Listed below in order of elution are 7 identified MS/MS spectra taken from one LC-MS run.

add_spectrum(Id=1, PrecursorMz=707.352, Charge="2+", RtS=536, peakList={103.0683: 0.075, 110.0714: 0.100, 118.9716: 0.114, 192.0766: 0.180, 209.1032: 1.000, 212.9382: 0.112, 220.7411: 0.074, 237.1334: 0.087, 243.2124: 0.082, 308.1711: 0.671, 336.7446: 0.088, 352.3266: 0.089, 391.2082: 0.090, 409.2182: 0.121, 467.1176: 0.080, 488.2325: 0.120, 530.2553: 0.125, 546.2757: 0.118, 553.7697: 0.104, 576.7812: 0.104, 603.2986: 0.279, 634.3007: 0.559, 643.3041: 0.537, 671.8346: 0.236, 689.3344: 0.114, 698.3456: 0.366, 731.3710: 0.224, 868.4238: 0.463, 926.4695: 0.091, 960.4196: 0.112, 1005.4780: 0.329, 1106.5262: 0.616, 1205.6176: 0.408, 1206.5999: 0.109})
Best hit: AHVTHHSRPEDK (very high)
Modified residues: none; Theoretical neutral mass: 1412.6909 Da; Intensity explained: 76%; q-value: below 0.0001
Annotation:
b2 209.1032
b3 308.1711
y9 1106.5262
b11^2 634.3007
y7 868.4238
y10 1205.6176
prec-18^2 698.3456
y8 1005.4780
y10^2 603.2986
y11^2 671.8346
y6 731.3710
b4 409.2182
y4 488.2325
b5 546.2757
y9^2 553.7697
b10^2 576.7812
immonium H 110.0714
b8 926.4695
b4-18 391.2082
int(HV) 237.1334

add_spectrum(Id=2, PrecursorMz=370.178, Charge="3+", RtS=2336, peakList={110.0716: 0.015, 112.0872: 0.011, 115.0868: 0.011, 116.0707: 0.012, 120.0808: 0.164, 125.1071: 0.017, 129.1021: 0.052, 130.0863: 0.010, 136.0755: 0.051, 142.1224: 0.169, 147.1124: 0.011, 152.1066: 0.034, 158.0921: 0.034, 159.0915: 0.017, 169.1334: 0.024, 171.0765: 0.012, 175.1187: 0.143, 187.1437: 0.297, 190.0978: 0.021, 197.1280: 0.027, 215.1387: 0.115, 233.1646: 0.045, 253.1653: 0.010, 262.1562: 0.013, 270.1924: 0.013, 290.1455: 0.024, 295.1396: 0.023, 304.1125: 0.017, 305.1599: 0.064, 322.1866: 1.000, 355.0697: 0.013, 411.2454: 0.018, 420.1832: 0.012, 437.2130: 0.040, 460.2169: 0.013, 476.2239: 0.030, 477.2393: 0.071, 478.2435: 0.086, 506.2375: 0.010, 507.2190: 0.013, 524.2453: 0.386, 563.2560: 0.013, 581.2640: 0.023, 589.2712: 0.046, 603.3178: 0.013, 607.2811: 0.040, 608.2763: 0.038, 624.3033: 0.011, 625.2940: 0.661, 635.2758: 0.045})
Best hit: LRM[+15.9949]ESWDR (high)
Modified residues: oxidation on M3; Theoretical neutral mass: 1107.5131 Da; Intensity explained: 7%; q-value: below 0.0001; From protein: NADH dehydrogenase [ubiquinone] 1 beta subcomplex subunit 9 (Ndufb9, Q9CQJ8); Position in protein: 128-135; Protein's organism: Mus musculus
Annotation:
y1 175.1187
y1-17 158.0921
y3 476.2239
y2 290.1455
immonium W 159.0915
y4 563.2560
b2 270.1924
immonium R-17 112.0872
b2-17 253.1653

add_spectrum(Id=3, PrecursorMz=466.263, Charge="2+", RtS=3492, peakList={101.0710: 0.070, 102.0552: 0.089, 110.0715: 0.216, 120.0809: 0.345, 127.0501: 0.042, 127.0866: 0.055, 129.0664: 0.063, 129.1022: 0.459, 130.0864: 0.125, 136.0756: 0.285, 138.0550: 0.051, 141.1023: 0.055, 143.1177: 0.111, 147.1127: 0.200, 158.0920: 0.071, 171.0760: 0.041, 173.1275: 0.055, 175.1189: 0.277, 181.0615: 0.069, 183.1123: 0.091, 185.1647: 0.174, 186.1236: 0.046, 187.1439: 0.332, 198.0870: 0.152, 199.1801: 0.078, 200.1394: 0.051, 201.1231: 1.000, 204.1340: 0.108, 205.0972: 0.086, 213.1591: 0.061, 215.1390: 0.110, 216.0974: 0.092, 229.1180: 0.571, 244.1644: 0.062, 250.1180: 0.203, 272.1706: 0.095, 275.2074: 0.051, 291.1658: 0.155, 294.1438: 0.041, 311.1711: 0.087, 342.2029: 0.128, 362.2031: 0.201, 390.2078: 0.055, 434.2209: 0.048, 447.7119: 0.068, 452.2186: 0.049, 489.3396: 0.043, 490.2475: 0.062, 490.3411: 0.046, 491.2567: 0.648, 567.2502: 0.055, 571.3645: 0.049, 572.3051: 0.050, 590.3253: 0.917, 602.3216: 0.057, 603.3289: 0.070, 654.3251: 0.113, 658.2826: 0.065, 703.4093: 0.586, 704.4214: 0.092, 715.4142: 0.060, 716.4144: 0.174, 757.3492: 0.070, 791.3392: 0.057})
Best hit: DLLVTNTR (very high)
Modified residues: none; Theoretical neutral mass: 930.5134 Da; Intensity explained: 47%; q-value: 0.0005; From protein: Receptor-type tyrosine-protein phosphatase alpha (Ptpra, P18052); Position in protein: 702-709; Protein's organism: Mus musculus
Annotation:
a2 201.1231
y5 590.3253
y4 491.2567
y6 703.4093
b2 229.1180
y1 175.1189
int(LV-28) 185.1647
int(TN-18) 198.0870
b3 342.2029
int(TN) 216.0974
y1-17 158.0920
int(LV) 213.1591
y3 390.2078

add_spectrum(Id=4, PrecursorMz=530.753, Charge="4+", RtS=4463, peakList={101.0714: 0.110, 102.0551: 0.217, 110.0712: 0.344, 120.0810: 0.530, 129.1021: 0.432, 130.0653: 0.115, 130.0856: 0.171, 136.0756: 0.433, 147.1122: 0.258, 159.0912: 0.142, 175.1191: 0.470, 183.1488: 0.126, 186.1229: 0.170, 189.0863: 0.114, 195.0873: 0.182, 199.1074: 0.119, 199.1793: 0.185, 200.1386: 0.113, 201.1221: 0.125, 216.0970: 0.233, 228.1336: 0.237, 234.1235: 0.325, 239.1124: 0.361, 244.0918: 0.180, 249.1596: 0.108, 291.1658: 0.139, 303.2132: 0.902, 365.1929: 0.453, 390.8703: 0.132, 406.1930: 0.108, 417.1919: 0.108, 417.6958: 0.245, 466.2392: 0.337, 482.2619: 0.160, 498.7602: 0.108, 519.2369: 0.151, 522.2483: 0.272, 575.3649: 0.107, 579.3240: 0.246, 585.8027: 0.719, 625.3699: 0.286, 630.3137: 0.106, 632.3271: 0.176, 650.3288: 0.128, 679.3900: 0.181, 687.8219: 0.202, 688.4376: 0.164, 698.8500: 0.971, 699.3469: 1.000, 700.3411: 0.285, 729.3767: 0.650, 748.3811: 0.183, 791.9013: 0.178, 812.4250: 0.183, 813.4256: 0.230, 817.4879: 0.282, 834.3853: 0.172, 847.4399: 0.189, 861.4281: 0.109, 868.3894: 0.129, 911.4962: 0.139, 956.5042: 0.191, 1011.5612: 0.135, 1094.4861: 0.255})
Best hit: NFM[+15.9949]ESVPEPRPSEWDKR (high)
Modified residues: oxidation on M3; Theoretical neutral mass: 2118.9793 Da; Intensity explained: 38%; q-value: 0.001; From protein: Protein 4.1 (Epb41, P48193); Position in protein: 685-701; Protein's organism: Mus musculus
Annotation:
y11^2 isotope 699.3469
y11^2 698.8500
y2 303.2132
y9^2 585.8027
immonium F 120.0810
y1 175.1191
y11^3 466.2392
a2 234.1235
immonium E 102.0551
y12^2 748.3811
y13^2 791.9013
immonium W 159.0912
y9^3 390.8703
y10^2 650.3288

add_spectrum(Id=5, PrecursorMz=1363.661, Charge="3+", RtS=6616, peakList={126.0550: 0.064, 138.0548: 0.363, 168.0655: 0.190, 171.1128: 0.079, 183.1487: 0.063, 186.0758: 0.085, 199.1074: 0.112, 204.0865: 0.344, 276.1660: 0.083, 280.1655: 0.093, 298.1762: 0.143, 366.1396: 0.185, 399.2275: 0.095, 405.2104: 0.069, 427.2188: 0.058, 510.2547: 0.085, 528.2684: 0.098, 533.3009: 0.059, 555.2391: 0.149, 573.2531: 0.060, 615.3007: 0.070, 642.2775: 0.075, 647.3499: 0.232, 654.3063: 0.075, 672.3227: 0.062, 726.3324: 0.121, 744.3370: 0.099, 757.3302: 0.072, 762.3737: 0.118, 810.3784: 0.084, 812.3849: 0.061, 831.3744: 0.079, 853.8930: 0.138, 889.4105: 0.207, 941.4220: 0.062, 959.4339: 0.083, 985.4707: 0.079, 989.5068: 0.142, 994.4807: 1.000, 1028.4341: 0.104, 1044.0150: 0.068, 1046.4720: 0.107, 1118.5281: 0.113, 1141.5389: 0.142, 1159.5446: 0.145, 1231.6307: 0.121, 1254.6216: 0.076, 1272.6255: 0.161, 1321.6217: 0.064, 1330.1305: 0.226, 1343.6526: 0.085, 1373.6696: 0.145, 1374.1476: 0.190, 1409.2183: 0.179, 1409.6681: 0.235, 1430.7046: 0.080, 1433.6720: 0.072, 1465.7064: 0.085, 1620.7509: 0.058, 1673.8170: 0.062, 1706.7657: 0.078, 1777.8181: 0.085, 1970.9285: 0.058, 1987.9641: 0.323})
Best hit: TPVTESESQSLIASPSASETVPIASGESDIENLDNKETR (very high)
Modified residues: none; Theoretical neutral mass: 4087.9557 Da; Intensity explained: 70%; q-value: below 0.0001; From protein: Sodium channel protein type 7 subunit alpha (Scn7a, B1AYL1); Position in protein: 816-854; Protein's organism: Mus musculus
Annotation:
y18^2 994.4807
y18 1987.9641
y5 647.3499
y25^2 1330.1305
y16^2 889.4105
b12 1272.6255
b11 1159.5446
y26^2 1373.6696
b3 298.1762
b11-18 1141.5389
y8 989.5068
y15^2 853.8930
y10 1231.6307
b7-18 726.3324
y6 762.3737
y9 1118.5281
b2 199.1074
b10 1046.4720
b10-18 1028.4341
b7 744.3370
b5 528.2684
b4 399.2275
b3-18 280.1655
y28^2 1465.7064
y16 1777.8181
b13 1343.6526
b5-18 510.2547
y14^2 810.3784
b9 959.4339
y2 276.1660
b14 1430.7046
a2 171.1128
y18-18^2 985.4707
b8 831.3744
y15 1706.7657
b12-18 1254.6216
y12 1433.6720
b6 615.3007
y3 405.2104
y19^2 1044.0150
y25-17^2 1321.6217
b9-18 941.4220
int(PSASET) 573.2531
y4 533.3009
int(PVTE) 427.2188
y18-17 1970.9285

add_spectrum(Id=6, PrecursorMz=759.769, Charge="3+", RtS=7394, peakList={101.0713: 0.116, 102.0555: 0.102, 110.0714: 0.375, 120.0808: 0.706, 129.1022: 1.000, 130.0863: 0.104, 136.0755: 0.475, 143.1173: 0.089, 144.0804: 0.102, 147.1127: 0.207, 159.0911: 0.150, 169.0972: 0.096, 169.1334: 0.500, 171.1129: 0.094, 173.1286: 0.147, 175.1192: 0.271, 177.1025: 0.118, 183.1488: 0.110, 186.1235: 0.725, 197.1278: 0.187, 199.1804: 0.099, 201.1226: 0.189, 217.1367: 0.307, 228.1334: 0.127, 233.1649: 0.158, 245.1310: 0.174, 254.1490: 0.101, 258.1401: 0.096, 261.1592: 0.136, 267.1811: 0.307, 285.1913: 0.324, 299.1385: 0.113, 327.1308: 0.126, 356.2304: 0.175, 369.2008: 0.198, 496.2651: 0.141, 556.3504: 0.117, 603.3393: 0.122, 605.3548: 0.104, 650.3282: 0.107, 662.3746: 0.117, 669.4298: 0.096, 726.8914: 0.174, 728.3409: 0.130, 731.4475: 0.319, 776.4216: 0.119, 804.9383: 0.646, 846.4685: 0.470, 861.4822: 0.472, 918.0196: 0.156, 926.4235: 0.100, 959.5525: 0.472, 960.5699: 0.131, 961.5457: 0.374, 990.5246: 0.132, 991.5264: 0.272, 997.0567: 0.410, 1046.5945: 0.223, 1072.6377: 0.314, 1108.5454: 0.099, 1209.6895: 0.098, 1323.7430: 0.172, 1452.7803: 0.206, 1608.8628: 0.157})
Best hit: GKVASLIGVEGGHLIDSSLGVLR (very high)
Modified residues: none; Theoretical neutral mass: 2276.2852 Da; Intensity explained: 56%; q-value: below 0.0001; From protein: Dipeptidase 1 (Dpep1, P31428); Position in protein: 132-154; Protein's organism: Mus musculus
Annotation:
b2 186.1235
y16^2 804.9383
y17^2 861.4822
y9 959.5525
y8 846.4685
y20^2 997.0567
immonium H 110.0714
y19^2 961.5457
b3 285.1913
y7 731.4475
y10 1072.6377
b3-18 267.1811
y1 175.1192
y21^2 1046.5945
y14 1452.7803
int(SL) 201.1226
b4 356.2304
y14^2 726.8914
y13 1323.7430
y16 1608.8628
y18^2 918.0196
int(SL-28) 173.1286
b13^2 603.3393
y15^2 776.4216
y13^2 662.3746
b6 556.3504
y11^2 605.3548
immonium E 102.0555
y11 1209.6895
b2-17 169.0972
b7 669.4298
int(VA) 171.1129
int(VA-28) 143.1173

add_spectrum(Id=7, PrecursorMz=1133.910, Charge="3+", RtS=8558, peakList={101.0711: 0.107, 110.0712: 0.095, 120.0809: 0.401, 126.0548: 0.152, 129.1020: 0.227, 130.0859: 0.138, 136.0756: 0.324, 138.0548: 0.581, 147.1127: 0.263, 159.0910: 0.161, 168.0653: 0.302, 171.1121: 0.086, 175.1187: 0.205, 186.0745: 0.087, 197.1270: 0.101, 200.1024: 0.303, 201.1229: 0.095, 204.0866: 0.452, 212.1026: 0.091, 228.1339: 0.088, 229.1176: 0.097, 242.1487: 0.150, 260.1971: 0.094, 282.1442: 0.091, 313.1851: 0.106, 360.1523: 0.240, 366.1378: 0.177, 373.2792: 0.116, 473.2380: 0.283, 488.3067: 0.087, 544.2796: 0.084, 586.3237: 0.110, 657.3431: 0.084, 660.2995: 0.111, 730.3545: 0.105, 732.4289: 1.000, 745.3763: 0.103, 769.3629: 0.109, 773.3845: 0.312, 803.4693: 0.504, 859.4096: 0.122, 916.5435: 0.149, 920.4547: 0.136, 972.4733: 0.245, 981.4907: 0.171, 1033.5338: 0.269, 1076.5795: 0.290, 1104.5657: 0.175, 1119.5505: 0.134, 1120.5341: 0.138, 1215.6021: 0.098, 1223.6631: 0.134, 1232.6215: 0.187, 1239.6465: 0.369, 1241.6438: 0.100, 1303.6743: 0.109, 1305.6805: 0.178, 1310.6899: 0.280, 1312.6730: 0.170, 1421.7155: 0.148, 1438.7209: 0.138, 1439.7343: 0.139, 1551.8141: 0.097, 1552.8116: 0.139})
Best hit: AQPPSYTNIFIAGC[+57.0215]TGGLLQAYC[+57.0215]LAPFDLIK (very high)
Modified residues: carbamidomethylation on C14 and carbamidomethylation on C23; Theoretical neutral mass: 3398.7043 Da; Intensity explained: 62%; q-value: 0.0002; From protein: Solute carrier family 25 member 45 (Slc25a45, Q8CFJ7); Position in protein: 94-124; Protein's organism: Mus musculus
Annotation:
y6 732.4289
y7 803.4693
immonium F 120.0809
y10 1239.6465
immonium Y 136.0756
b2 200.1024
y9 1076.5795
int(PFDL) 473.2380
y11 1310.6899
y1 147.1127
b9 972.4733
int(PFD) 360.1523
y1-18 129.1020
b11 1232.6215
int(LQ) 242.1487
y8 916.5435
y12-17 1421.7155
y13 isotope 1552.8116
y12 isotope 1439.7343
y12 1438.7209
y1-17 130.0859
b10 1119.5505
b8 859.4096
y3 373.2792
int(PPSYTN) 660.2995
int(PFDLI) 586.3237
b12 1303.6743
immonium Q 101.0711
int(LQA) 313.1851
b11-17 1215.6021
y13 1551.8141
int(DL) 229.1176
int(DL-28) 201.1229
y2 260.1971
int(PPS) 282.1442
int(NI) 228.1339
y4 488.3067
int(GL) 171.1121

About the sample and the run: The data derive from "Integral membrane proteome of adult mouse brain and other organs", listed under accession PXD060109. The sample was taken from Mus musculus. Recorded for this sample: genotype: wild type; material: lung; extract: integral membrane fraction (carbonate-extracted); time: adult. Proteins were cut into peptides with trypsin.